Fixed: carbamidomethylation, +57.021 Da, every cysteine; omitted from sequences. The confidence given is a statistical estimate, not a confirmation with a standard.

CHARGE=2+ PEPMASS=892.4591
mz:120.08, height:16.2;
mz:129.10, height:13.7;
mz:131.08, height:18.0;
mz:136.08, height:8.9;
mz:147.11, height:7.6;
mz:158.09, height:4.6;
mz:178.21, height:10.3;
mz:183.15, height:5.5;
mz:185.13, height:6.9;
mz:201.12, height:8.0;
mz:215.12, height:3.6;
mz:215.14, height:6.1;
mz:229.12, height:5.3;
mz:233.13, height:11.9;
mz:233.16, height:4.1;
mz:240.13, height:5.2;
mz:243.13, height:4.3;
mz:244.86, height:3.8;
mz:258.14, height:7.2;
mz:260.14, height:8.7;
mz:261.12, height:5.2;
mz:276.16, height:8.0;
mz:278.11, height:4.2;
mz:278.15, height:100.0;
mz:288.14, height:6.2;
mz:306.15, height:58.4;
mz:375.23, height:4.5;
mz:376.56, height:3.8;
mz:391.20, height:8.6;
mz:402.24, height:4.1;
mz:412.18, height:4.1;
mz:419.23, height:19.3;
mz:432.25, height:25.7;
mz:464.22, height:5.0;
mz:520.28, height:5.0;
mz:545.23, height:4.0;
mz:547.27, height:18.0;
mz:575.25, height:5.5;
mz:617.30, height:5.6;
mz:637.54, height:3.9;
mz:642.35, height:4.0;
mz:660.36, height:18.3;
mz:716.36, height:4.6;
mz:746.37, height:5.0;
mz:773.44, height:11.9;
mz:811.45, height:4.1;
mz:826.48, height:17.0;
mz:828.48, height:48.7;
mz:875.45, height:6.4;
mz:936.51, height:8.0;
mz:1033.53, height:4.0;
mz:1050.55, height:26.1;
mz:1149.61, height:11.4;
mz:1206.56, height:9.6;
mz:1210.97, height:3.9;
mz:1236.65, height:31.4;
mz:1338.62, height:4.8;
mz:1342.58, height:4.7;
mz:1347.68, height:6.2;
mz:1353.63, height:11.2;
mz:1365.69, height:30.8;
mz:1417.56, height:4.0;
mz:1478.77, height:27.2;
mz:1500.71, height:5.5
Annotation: none made
Top candidate: unassigned

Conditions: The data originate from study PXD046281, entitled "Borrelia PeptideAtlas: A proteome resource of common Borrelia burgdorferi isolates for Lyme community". The sample under study is from Borreliella burgdorferi. Recorded for this sample: run type: fraction series; strain: B31-5A4; extract: total proteome, high pH reversed-phase fractionation; fraction: fraction 1.